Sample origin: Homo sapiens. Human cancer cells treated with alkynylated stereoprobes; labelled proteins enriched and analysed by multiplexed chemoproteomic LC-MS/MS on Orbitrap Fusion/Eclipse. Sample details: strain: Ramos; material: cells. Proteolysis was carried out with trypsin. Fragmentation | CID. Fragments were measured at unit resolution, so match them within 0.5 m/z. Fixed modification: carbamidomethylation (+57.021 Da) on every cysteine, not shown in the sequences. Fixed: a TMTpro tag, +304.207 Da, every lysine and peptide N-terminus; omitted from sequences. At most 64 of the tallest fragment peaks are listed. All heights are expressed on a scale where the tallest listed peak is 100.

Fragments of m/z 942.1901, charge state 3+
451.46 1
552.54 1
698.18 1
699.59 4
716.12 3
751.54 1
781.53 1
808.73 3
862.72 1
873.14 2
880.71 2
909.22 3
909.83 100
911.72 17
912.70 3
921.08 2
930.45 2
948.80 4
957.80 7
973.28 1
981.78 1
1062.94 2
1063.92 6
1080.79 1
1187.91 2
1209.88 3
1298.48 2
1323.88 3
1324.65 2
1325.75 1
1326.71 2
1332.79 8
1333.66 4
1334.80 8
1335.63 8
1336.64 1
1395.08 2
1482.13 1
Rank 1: SSQSSVTVENASKPDFTK [high, 99%]
PTMs: only the fixed ones
Elemental formula: C104[13C]21H205N25[15N]6O41
Matched intensity: 27%
Bonds covered: 9 of 17
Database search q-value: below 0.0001
Protein: Zinc finger protein 280C (ZNF280C, Q8ND82)
Location: 114-131
Measured neutral mass: 2823.548 Da
Annotation: 552.54: y2, 699.59: y3, 716.12: y7²⁺, 808.73: y9²⁺, 880.71: b6, 911.72: y5, 912.70: y5 13C, 948.80: b13-H2O²⁺, 957.80: b13²⁺, 1063.92: b15²⁺, 1080.79: b8, 1187.91: b17²⁺, 1209.88: b9, 1323.88: b10